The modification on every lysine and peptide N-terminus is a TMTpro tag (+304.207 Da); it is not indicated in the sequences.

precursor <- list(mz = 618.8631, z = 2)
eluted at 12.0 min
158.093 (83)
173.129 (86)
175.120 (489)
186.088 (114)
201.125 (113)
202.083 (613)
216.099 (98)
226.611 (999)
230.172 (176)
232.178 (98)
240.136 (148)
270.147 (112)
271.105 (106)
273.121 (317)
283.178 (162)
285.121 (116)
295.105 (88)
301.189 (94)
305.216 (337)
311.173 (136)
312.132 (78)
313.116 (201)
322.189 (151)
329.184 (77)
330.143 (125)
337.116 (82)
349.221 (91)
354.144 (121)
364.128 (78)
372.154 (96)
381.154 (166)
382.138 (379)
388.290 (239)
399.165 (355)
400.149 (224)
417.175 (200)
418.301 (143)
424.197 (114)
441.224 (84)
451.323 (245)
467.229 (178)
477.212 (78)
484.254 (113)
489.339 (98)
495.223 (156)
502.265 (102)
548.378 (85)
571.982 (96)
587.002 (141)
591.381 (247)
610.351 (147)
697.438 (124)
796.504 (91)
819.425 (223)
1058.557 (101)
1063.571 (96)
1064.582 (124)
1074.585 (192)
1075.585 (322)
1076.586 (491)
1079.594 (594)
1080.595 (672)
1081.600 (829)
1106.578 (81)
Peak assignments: y1 +R (175.120), y3 +HE (441.224), y7 (819.425), b1 +L (418.301), b2 +A (489.339), b4 +HA (697.438), b4²⁺ (349.221), b5 +V (796.504), y1-NH3 (158.093), y3-NH3 (424.197), precursor-NH3²⁺ (610.351), cleaved tag (305.216)
Best hit: LAHAVHER
How sure: probable, 90%
Modified residues: only the fixed ones
Chemical formula: C48[13C]7H90N16[15N]2O14
Monoisotopic mass: 1235.7059 Da
Intensity explained: 15%
Bond coverage: 5 of 7
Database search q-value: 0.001
Protein match: Acyl-coenzyme A thioesterase 1 (Acot1, O55137)
Protein positions: 120-127
Order taken from the database: H3-A4, H6-E7

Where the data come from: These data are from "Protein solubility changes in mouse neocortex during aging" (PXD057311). Taxonomy: Mus musculus. Experimental condition: run type: fraction series; material: neocortex; fraction: basic pH fraction 64. Proteins were proteolysed with trypsin. Instrument: Orbitrap Exploris 480, HCD.